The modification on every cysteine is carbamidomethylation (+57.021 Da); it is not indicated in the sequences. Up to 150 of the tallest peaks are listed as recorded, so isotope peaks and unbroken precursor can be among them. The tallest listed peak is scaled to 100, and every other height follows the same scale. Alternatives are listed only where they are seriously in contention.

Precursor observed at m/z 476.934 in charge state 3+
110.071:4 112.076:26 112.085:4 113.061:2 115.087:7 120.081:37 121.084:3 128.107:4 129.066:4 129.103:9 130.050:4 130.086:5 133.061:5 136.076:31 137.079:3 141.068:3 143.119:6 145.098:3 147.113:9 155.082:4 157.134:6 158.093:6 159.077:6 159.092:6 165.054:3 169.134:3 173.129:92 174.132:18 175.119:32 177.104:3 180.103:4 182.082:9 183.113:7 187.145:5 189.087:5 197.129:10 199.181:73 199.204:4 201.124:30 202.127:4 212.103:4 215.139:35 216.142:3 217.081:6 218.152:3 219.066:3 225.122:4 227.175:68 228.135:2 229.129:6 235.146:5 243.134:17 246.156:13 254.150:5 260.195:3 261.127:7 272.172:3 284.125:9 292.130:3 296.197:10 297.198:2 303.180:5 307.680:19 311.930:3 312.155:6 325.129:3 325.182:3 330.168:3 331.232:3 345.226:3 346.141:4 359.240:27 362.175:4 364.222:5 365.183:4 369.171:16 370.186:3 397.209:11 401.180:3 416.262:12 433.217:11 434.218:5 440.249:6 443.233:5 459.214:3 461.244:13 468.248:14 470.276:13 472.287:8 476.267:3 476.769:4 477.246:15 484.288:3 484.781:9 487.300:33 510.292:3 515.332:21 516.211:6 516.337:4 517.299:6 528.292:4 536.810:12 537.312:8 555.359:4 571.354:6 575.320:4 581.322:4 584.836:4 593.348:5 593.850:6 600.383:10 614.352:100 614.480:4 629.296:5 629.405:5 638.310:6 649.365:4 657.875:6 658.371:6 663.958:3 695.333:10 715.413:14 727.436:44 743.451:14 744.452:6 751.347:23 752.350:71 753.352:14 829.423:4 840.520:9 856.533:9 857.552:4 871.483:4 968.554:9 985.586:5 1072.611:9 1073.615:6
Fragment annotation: 158.093 y1-NH3 | 173.129 a2 | 174.132 a2 isotope | 175.119 y1 | 183.113 b2-H2O | 201.124 b2 | 202.127 b2 isotope | 229.129 y2-NH3 | 246.156 y2 | 296.197 b3-H2O | 297.198 b3-H2O isotope | 359.240 y3 | 362.175 internal TIM[+15.9949] | 443.233 b4-H2O | 461.244 b4 | 470.276 y4-NH3 | 484.781 y8++ | 487.300 y4 | 516.211 internal M[+15.9949]PK[+27.9949]D | 600.383 y5 | 715.413 y6 | 968.554 y8
Interpretation: VTIM[+15.9949]PK[+27.9949]DIQLAR (0.90)
Elemental formula: C62H109N17O19S | Matched intensity: 24% | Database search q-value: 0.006 | Observed mass: 1427.780 Da | Stretches of unproven order: V1-T2, I3-M4, P5-K6

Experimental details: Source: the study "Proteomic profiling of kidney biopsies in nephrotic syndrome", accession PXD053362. Organism(s): Homo sapiens. Sample details: material: laser-microdissected kidney biopsy tissue (FFPE); clinical group: idiopathic nephrotic syndrome. Digested with trypsin. Acquisition details: instrument Orbitrap Exploris 480, fragmentation HCD.